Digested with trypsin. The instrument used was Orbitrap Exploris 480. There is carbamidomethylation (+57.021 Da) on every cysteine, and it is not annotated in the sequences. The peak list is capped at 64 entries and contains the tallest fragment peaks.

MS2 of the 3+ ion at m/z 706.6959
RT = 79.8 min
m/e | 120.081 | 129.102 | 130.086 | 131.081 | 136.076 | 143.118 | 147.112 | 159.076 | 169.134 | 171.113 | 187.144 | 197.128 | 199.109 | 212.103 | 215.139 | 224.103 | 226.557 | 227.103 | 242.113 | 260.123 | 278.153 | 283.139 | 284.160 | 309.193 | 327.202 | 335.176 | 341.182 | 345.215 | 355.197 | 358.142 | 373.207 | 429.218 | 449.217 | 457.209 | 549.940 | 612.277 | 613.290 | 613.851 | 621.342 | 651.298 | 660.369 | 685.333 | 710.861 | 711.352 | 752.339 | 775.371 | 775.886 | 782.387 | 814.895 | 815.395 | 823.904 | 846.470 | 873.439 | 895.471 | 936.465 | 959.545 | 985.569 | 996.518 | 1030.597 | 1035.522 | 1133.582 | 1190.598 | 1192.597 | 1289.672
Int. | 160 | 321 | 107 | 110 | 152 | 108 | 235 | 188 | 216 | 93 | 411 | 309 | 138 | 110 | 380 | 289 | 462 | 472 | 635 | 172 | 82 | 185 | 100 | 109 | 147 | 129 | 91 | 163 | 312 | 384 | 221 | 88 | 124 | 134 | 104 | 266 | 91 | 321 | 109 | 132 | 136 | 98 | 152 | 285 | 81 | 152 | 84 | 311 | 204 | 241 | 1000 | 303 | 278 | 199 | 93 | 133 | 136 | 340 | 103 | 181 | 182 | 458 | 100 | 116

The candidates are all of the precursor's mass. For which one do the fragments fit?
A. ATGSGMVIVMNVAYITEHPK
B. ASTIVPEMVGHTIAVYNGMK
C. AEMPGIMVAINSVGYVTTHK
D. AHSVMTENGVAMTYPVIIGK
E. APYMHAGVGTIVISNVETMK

(B)
b and y ions matched in the spectrum: 1 for A, 19 for B, 2 for C, 1 for D and 2 for E.

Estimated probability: 0.99
Annotation: y1 (147.112), y2 (278.153), y3 (335.176), y4 (449.217), y5 (612.277), y6 (711.352), y7 (782.387), y8 (895.471), y9 (996.518), y10 (1133.582), y11 (1190.598), y12 (1289.672), y13^2+ (710.861), y14^2+ (775.371), y15^2+ (823.904), y16^2+ (873.439), b2 (159.076), b3 (260.123), b4 (373.207), y1-H2O (129.102), y1-NH3 (130.086), y15-H2O^2+ (814.895), y15-NH3^2+ (815.395), b3-H2O (242.113), b4-H2O (355.197), a2 (131.081), a4 (345.215), internal AV-CO (143.118), internal VP-CO (169.134), internal AV (171.113), internal TI-CO (187.144), internal VP (197.128), internal PE-CO (199.109), internal TI (215.139), internal PE (227.103), internal PEM (358.142), internal VPEM (457.209), imm(Y) (136.076)